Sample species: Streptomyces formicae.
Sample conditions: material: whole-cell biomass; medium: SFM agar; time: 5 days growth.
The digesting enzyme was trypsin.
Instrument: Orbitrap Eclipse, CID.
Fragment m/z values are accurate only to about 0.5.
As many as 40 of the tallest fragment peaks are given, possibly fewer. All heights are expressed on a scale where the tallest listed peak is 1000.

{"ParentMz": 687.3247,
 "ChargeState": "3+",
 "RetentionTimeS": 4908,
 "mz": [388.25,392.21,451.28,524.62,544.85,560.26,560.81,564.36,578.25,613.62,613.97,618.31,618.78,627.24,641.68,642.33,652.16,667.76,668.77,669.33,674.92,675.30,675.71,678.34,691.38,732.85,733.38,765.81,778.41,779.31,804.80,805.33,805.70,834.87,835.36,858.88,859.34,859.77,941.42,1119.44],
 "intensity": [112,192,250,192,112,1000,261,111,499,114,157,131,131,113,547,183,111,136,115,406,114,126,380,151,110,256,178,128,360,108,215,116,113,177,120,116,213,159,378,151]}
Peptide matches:
#1 [+304.2071]-AEEWNNAYSLWC[+57.0215]GR: probable
Mods: a TMTpro tag on the N-terminus and carbamidomethylation on C12; Formula: C85[13C]7H131N23[15N]2O27S; Monoisotopic mass: 2058.9542 Da; Error: -1.0 ppm; Explained intensity: 43%; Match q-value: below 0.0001; Protein: Putative nucleotide sugar-1-phosphate transferase (KY5_7127, A0A291QL22)
Fragment matches: 392.21 (y3); 560.26 (b7(2+) or y4-18); 578.25 (y4); 641.68 (b8(2+)); 691.38 (y5); 732.85 (b10-18(2+)); 778.41 (y6 or y12(2+)); 834.87 (b11(2+)); 941.42 (y7); 1119.44 (b7)